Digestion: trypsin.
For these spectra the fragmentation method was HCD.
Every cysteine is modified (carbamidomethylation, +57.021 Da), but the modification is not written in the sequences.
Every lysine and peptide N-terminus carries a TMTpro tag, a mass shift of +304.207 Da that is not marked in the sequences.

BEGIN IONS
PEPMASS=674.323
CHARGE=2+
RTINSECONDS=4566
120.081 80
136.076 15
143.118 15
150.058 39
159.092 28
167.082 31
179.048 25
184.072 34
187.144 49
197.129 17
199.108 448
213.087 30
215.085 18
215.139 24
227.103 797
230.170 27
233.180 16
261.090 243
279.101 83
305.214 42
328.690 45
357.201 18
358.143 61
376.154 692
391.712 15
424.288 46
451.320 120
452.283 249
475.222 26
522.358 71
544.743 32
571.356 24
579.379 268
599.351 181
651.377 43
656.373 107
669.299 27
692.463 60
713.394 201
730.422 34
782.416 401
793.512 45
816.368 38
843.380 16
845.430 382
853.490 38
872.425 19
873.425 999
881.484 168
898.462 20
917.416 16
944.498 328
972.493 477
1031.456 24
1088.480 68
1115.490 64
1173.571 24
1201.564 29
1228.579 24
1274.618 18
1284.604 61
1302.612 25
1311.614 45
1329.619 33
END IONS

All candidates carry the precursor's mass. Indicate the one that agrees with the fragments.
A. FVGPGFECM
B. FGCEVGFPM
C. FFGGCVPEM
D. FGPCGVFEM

C, which is FFGGCVPEM.

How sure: 0.99
Marked peaks:
120.081 Imm-F
150.058 y(1)
197.129 int VP
199.108 int PE-CO
227.103 int PE
261.090 y(2)-H2O
279.101 y(2)
305.214 intact tag
358.143 y(3)-H2O
376.154 y(3)
424.288 a(1)
452.283 b(1)
475.222 y(4)
571.356 a(2)
599.351 b(2)
656.373 b(3)
713.394 b(4)
845.430 a(5)
873.425 b(5)
944.498 a(6)
972.493 b(6)